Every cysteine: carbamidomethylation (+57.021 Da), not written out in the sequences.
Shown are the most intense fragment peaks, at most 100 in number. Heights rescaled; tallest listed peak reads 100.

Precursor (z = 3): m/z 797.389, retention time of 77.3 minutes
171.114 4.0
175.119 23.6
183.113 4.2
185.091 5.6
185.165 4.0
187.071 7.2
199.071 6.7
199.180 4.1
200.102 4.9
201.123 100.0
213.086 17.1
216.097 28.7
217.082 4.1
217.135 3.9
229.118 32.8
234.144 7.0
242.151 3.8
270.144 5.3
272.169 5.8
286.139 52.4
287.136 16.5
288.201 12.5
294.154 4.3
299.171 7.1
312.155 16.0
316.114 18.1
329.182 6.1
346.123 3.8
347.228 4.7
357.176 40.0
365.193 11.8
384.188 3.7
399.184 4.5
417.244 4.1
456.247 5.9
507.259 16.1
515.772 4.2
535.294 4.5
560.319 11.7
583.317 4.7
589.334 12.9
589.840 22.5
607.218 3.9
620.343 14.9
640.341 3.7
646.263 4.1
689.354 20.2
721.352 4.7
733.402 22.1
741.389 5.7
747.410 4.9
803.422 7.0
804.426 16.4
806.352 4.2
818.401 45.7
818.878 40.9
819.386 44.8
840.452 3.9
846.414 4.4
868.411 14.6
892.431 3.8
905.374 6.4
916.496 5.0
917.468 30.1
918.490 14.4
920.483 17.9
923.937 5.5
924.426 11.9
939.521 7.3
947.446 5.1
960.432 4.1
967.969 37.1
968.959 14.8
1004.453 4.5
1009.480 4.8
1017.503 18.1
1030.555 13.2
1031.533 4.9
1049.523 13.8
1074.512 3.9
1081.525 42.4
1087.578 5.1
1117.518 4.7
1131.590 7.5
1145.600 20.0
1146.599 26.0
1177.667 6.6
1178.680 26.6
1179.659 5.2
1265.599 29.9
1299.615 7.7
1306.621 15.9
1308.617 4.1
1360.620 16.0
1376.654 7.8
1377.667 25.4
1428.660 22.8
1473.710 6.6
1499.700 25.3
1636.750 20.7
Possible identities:
1. DLGAVAQVHAEN[Ammonia-loss]GDIVEEEQKR	0.70
Precursor neutral mass: 2389.145 Da
Fragment matches:
| m/z | ion |
|---|---|
| 171.114 | int. LG |
| 175.119 | y(1) |
| 200.102 | int. AQ |
| 201.123 | a(2) |
| 229.118 | b(2) |
| 242.151 | int. LGA |
| 286.139 | b(3) |
| 299.171 | int. VAQ |
| 329.182 | a(4) |
| 357.176 | b(4) |
| 365.193 | int. QVH |
| 456.247 | b(5) |
| 507.259 | y(8)-NH3 2+ |
| 515.772 | y(8) 2+ |
| 560.319 | y(4) |
| 689.354 | y(5) |
| 721.352 | y(20) 3+ |
| 818.401 | y(6) |
| 818.878 | y(14) 2+ |
| 819.386 | y(14) 2+ isotope |
| 868.411 | y(15) 2+ |
| 917.468 | y(7) |
| 923.937 | y(16)-NH3 2+ |
| 967.969 | y(17) 2+ |
| 1017.503 | y(18) 2+ |
| 1030.555 | y(8) |
| 1074.512 | b(11)-NH3 |
| 1081.525 | y(20) 2+ |
| 1145.600 | y(9) |
| 1146.599 | y(9) isotope |
| 1299.615 | y(11) |
| 1360.620 | b(14) |
| 1428.660 | y(12) |
| 1473.710 | b(15) |
| 1499.700 | y(13) |
| 1636.750 | y(14) |

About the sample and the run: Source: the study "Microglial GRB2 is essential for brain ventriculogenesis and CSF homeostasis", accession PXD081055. The sample is from Mus musculus. Whole brain lysed in RIPA, reduced, alkylated, chloroform/methanol precipitated, LysC/trypsin digested, C18 desalted; nanoLC (nanoACQUITY C18, 180 min gradient) on Q Exactive Plus, data-dependent top-20 HCD, label-free quantification. Sample conditions: material: whole brain; genotype: microglia-specific Grb2 knockout (Cx3cr1-Cre Grb2 fl/fl); health: hydrocephalus. The proteins underwent trypsin digestion. Instrument and fragmentation method: Q Exactive Plus, HCD.